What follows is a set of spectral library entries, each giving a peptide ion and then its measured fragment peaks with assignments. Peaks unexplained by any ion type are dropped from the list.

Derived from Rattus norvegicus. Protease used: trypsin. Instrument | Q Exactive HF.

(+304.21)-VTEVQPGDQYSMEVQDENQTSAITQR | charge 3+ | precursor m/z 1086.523
861.499	100 = b5
733.441	32 = b4
404.225	24 = y3
1390.656	21 = y12
634.373	20 = b3
1262.597	20 = y11
398.167	14 = int QPGD
776.426	13 = y7
1489.726	13 = y13
1147.568	12 = y10
1018.527	12 = y9
675.378	12 = y6
1421.723	10 = b10
404.283	10 = b1
1130.608	9 = b8
517.309	9 = y4
833.505	8 = a5
1373.634	8 = y12-NH3
175.119	8 = y1
1618.767	7 = y14
588.346	7 = y5
270.108	7 = int PGD
1258.661	7 = b9
904.484	7 = y8
1836.839	5 = y16
561.230	5 = int PGDQY
303.178	4 = y2
1749.807	4 = y15
705.447	4 = a4
648.262	4 = int PGDQYS
505.331	3 = b2
1372.646	3 = y12-H2O
1245.575	3 = y11-NH3
1600.750	3 = y14-H2O
1508.756	3 = b11
1015.575	3 = b7
1768.839	3 = b13
843.490	2 = b5-H2O
1472.705	2 = y13-NH3
244.093	2 = int DQ
136.076	2 = immonium Y
348.122	2 = int SME
261.090	2 = int ME
606.378	2 = a3
2397.062	2 = y21
376.288	2 = a1
1001.504	2 = y9-NH3
616.362	2 = b3-H2O
387.198	2 = y3-NH3
Confidence in the match: 0.99